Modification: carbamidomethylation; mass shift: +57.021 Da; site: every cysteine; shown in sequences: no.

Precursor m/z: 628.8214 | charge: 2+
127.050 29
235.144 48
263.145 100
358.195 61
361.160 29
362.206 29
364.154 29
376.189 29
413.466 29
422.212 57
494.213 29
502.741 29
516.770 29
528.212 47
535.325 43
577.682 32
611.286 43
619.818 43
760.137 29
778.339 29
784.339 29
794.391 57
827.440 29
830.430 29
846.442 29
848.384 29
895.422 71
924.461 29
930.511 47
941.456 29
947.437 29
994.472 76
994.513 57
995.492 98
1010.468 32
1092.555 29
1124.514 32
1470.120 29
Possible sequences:
- YVVTCVIM(ox)QK, probability 90%
Monoisotopic mass: 1255.6305 Da
Precursor error: -1.8 ppm
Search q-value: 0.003
Source protein: Dynein molecular motor protein light chain (D915_005255, A0A4E0R9B3)
Protein positions: 63-72
Species: Fasciola hepatica
Fragment matches:
235.144	a2
362.206	b3
422.212	y3
619.818	precursor-H2O++
794.391	y6
895.422	y7
930.511	y8-CH4SO
994.513	y8

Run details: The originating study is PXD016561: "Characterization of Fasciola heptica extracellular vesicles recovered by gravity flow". The sample analysed here came from Fasciola hepatica. Digestion: trypsin.